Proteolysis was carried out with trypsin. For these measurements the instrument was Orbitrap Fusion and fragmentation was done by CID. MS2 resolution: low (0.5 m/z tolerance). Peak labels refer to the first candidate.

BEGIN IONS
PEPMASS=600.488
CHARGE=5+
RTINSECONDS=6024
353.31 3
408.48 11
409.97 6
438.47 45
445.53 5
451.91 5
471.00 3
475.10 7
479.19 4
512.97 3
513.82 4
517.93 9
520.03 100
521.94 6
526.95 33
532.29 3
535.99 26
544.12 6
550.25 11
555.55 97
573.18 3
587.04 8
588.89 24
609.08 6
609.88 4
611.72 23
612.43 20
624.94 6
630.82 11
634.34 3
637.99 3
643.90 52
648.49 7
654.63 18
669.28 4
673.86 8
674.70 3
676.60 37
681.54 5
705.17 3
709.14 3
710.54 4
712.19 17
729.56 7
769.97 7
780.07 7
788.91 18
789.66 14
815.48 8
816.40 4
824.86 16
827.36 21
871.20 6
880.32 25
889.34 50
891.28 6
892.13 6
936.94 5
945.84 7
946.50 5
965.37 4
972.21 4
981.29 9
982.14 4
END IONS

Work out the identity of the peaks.
mz,ion
634.34,y6
438.47,y9++ +GIA
520.03,y10++ +Y
555.55,y11++ +A
676.60,y13++ +EL
827.36,y16++ +DDA
643.90,y18+++ +FE
535.99,b11++
788.91,b15++
824.86,b16++ +A
889.34,b17++ +E
981.29,b19++ +LA
712.19,y14++ or b7

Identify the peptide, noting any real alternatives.
TGHGPVYTGSLFEDDAELAYGIAAGGHHR [very strong]

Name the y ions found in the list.
y6, y9, y10, y11, y13, y16 and y18.